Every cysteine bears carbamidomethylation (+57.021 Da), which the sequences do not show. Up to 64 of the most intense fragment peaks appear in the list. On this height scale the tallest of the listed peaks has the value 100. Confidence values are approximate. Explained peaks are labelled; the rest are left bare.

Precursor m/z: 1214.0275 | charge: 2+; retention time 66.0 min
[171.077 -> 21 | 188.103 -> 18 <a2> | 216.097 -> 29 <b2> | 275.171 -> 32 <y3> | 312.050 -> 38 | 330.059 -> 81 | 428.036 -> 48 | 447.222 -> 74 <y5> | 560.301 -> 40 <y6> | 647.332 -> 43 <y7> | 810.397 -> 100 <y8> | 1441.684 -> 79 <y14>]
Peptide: NTCTYCSVGCGLLMYSLGDGAK (prob. 90%)
Modified residues: only the fixed ones; Chemical formula: C100H159N27O35S4; Calculated monoisotopic mass: 2426.0375 Da; Share of listed intensity explained: 69%; Bond coverage: 7 of 21; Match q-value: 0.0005; Measured neutral mass: 2426.040 Da; Stretches of unproven order: N1-T2, C3-V8, G9-M14, G18-D19, G20-K22

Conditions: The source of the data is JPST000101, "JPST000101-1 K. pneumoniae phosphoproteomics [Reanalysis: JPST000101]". The biological source of the sample is Klebsiella pneumoniae. Sample conditions: extract: phosphopeptide enrichment. The proteins had been digested by trypsin. The instrument in this experiment was TripleTOF 5600.